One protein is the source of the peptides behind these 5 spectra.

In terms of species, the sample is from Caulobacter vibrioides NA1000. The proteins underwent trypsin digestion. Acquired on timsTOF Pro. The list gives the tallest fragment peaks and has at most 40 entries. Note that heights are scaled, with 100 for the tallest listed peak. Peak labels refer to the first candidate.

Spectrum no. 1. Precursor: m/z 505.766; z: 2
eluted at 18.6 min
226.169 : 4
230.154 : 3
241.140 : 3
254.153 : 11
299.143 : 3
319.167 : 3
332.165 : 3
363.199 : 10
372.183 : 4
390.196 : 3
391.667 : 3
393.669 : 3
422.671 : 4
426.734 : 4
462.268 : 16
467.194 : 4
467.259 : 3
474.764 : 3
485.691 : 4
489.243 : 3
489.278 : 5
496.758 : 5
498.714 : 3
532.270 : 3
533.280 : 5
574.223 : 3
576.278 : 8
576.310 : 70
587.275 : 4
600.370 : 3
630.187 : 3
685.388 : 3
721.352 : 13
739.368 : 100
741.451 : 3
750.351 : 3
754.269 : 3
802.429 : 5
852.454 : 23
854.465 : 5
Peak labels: 363.199 -> y_3+ +TSR | 462.268 -> y_4+ +V | 576.310 -> y_5+ +N | 739.368 -> y_6+ +Y | 852.454 -> y_7+ +I | 426.734 -> y_7++ | 721.352 -> y_6-H2O+ | 254.153 -> b_3-H2O+ | 496.758 -> prec-H2O++
Putative IDs: {"GTIYNVTSR": "very strong"}

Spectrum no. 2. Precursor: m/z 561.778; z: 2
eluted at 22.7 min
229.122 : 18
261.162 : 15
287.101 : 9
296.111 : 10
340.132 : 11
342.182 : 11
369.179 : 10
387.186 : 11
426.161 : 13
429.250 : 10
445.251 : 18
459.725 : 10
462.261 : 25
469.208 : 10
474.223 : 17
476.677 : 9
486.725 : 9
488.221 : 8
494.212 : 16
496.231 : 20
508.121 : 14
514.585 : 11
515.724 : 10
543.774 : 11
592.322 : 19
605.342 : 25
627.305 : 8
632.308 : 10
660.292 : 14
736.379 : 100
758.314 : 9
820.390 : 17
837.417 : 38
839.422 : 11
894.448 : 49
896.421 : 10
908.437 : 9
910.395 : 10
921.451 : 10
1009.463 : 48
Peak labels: 445.251 -> y_4+ | 592.322 -> y_5+ +F | 736.379 -> y_7+ +GS | 837.417 -> y_8+ +T | 894.448 -> y_9+ +G | 1009.463 -> y_10+ +D | 229.122 -> b_2+ +LD | 387.186 -> b_4+ +GT | 820.390 -> y_8-NH3+ | 496.231 -> y_10-H2O++ | 369.179 -> b_4-H2O+ | 660.292 -> b_7-H2O+
Putative IDs: {"LDGTGSFNVGR": "very strong"}

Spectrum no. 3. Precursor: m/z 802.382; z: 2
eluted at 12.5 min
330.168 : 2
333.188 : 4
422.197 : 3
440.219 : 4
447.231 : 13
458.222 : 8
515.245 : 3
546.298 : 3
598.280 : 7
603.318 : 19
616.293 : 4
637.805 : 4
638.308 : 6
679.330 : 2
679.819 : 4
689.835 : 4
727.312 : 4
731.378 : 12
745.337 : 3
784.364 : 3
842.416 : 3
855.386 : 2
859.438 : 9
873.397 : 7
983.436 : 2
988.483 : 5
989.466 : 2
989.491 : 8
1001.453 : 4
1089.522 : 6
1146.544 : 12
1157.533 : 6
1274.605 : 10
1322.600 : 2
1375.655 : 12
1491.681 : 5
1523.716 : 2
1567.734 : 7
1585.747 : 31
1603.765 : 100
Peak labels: 333.188 -> y_3+ +ASR | 447.231 -> y_4+ +N | 546.298 -> y_5+ +V | 603.318 -> y_6+ +G | 731.378 -> y_7+ +Q | 859.438 -> y_8+ +Q | 988.483 -> y_9+ +E | 1089.522 -> y_10+ +T | 1146.544 -> y_11+ +G | 1274.605 -> y_12+ +Q | 637.805 -> y_12++ | 1375.655 -> y_13+ +T | 330.168 -> b_3+ +IDT | 458.222 -> b_4+ +Q | 515.245 -> b_5+ +G | 616.293 -> b_6+ +T | 745.337 -> b_7+ +E | 873.397 -> b_8+ +Q | 1001.453 -> b_9+ +Q | 1157.533 -> b_11+ +GV | 842.416 -> y_8-NH3+ | 679.330 -> y_13-H2O++ | 679.819 -> y_13-NH3++ | 440.219 -> b_4-H2O+ | 598.280 -> b_6-H2O+ | 855.386 -> b_8-H2O+ | 983.436 -> b_9-H2O+ | 1603.765 -> prec+ | 638.308 -> y_12++ 13C
Putative IDs: {"IDTQGTEQQGVNASR": "very strong"}

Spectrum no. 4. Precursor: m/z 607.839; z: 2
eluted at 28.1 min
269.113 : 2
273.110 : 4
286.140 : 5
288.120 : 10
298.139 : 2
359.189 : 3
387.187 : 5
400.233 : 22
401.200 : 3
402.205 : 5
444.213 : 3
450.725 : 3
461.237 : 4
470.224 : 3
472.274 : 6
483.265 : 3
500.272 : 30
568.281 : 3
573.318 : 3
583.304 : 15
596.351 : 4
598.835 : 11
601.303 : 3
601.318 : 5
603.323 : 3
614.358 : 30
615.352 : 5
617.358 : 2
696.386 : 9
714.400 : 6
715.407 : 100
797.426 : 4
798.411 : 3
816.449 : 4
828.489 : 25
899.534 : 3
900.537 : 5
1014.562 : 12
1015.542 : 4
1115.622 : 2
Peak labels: 400.233 -> y_4+ | 614.358 -> y_6+ +LT | 715.407 -> y_7+ +T | 828.489 -> y_8+ +L | 899.534 -> y_9+ +A | 1014.562 -> y_10+ +D | 1115.622 -> y_11+ +T | 387.187 -> b_4+ | 500.272 -> b_5+ +L | 601.318 -> b_6+ +T | 714.400 -> b_7+ +L | 483.265 -> y_5-H2O+ | 596.351 -> y_6-H2O+ | 298.139 -> b_3-H2O+ | 583.304 -> b_6-H2O+ | 696.386 -> b_7-H2O+ | 797.426 -> b_8-H2O+ | 359.189 -> a_4+ | 472.274 -> a_5+ | 598.835 -> prec-H2O++ | 288.120 -> int TDA | 401.200 -> int TDAL
Putative IDs: {"VTDALTLTPGAR": "very strong"}

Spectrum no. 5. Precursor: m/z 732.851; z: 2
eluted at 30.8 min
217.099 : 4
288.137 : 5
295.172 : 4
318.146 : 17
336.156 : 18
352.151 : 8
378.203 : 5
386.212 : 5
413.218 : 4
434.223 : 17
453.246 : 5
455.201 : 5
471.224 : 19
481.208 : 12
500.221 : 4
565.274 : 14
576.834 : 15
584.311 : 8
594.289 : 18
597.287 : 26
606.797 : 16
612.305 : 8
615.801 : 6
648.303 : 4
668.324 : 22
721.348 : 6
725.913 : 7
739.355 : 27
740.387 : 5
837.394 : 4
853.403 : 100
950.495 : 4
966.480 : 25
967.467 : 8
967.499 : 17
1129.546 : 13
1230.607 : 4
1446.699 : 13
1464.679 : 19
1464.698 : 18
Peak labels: 434.223 -> y_4+ | 597.287 -> y_5+ +Y | 668.324 -> y_6+ +A | 739.355 -> y_7+ +A | 853.403 -> y_8+ +N | 966.480 -> y_9+ +L | 1129.546 -> y_10+ +Y | 565.274 -> y_10++ | 1230.607 -> y_11+ +T | 615.801 -> y_11++ | 336.156 -> b_3+ +FST | 612.305 -> b_5+ +YL | 721.348 -> y_7-H2O+ | 606.797 -> y_11-H2O++ | 217.099 -> b_2-H2O+ | 318.146 -> b_3-H2O+ | 481.208 -> b_4-H2O+ | 594.289 -> b_5-H2O+ | 1464.698 -> prec+ | 352.151 -> int STY | 378.203 -> int TYL
Putative IDs: {"FSTYLNAAYTDAK": "very strong"}

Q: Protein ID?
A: TonB-dependent receptor (CCNA_00185, A0A0H3C662).

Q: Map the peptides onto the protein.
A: LDGTGSFNVGR (102-112), GTIYNVTSR (249-257), IDTQGTEQQGVNASR (426-440), VTDALTLTPGAR (482-493), FSTYLNAAYTDAK (668-680).

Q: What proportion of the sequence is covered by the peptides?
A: Of the 841 residues in the protein, the peptides cover 60, or 7%.